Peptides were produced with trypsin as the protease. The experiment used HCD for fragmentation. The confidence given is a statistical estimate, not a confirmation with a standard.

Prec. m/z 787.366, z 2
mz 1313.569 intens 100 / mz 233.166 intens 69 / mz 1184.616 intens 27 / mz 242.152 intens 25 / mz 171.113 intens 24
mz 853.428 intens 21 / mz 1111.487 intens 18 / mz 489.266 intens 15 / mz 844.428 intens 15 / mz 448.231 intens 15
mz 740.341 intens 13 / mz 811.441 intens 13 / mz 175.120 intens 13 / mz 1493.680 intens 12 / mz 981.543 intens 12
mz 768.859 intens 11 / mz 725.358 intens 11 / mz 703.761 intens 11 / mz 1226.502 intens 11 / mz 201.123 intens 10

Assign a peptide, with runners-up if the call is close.
FISDEELYESWR, 99%

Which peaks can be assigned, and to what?
175.12,y1
448.23,y3
740.34,y5
853.43,y6
1313.57,y10
233.17,a2
201.12,internal IS